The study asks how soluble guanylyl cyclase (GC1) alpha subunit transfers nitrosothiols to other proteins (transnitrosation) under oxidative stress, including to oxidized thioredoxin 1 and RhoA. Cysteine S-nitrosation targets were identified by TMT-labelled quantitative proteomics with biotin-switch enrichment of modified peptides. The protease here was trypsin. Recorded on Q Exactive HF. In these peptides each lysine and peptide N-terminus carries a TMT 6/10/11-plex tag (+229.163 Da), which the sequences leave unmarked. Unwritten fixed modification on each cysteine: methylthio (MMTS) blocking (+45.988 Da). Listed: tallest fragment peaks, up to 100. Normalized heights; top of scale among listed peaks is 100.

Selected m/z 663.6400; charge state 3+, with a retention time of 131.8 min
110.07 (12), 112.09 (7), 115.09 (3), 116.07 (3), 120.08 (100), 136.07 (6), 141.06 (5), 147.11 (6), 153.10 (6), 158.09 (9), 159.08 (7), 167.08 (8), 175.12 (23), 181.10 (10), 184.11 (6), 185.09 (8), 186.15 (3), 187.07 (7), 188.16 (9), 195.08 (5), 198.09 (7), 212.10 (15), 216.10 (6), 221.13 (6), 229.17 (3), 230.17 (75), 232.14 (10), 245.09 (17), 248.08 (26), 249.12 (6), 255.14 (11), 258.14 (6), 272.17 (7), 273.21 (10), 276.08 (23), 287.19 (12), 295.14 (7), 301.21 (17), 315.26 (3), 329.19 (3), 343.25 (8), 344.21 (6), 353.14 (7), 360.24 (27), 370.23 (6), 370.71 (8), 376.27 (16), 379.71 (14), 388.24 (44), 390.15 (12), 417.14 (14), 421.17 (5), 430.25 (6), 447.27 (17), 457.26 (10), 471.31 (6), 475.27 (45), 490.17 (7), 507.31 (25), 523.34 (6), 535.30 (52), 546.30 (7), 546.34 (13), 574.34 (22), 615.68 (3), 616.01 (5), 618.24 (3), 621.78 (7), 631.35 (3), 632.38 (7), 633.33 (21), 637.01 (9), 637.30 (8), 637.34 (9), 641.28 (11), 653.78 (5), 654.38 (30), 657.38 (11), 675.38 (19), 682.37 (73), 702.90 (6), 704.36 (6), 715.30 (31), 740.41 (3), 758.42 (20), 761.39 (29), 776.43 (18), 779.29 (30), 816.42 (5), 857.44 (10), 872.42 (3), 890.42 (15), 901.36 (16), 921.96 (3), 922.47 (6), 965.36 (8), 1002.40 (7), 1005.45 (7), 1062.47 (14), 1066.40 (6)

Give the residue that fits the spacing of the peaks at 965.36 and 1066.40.
The two peaks differ by 101.04; this matches threonine (T), residue mass 101.05.

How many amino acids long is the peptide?
Length: 16 residues.

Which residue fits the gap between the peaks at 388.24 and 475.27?
The observed gap, 87.03, agrees with the residue mass of serine (S), 87.03.

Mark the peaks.
112.09 immonium R-NH3, 120.08 immonium F, 158.09 y_1-NH3, 175.12 y_1, 230.17 intact tag, 255.14 y_2-NH3, 272.17 y_2, 273.21 a_1, 301.21 b_1, 360.24 a_2, 370.23 b_2-H2O, 388.24 b_2, 390.15 y_6(2+), 421.17 y_3, 447.27 a_3, 457.26 b_3-H2O, 475.27 b_3, 546.34 a_4, 574.34 b_4, 618.24 y_5-CH4SO, 657.38 b_5-H2O, 675.38 b_5, 715.30 y_6-CH4SO, 758.42 b_6-H2O, 776.43 b_6, 779.29 y_6, 901.36 y_8-CH4SO, 965.36 y_8, 1002.40 y_9-CH4SO, 1066.40 y_9

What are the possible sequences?
ASSVTTFTGEPNM[Oxidation]CPR - 0.99

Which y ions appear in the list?
y1, y2, y3, y6, y8 and y9.

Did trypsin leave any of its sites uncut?
Count: 0.

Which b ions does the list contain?
b1, b2, b3, b4, b5 and b6.

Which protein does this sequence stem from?
Cysteine-rich protein 2 (Crip2, Q9DCT8, Mus musculus), residues 113 to 128; the same sequence is also encoded elsewhere (other genes: 2).